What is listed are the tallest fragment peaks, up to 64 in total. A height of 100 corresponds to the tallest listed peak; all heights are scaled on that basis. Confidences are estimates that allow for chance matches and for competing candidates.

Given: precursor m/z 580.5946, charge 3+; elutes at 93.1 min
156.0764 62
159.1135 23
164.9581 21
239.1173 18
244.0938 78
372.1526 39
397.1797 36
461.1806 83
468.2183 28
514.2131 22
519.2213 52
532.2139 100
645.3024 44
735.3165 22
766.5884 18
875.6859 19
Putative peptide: NEQFFSVDQLASAM(+15.99)H
Probability correct: 0.99
PTMs: oxidation on M14; Monoisotopic mass: 1738.7621 Da; Precursor mass error: -0.1 ppm; Bonds covered: 7 of 14; Peptide ends: one end was not made by the enzyme; Order not shown by the fragments: N1-E2, F5-Q9, S12-M14
Annotated peaks: 156.0764 is y1 | 244.0938 is b2 | 372.1526 is b3 | 397.1797 is y4-CH4SO | 461.1806 is y4 | 468.2183 is y5-CH4SO | 514.2131 is y5-H2O | 519.2213 is b4 | 532.2139 is y5 | 645.3024 is y6 | 735.3165 is b6-H2O

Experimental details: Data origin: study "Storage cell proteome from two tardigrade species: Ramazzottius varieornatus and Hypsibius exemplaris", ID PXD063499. The study's record names Ramazzottius varieornatus and Hypsibius exemplaris. The sample: material: storage cells; treatment: starved 48 h. The protein sample was treated with trypsin for digestion. Run on Orbitrap Exploris 480, fragmented with HCD.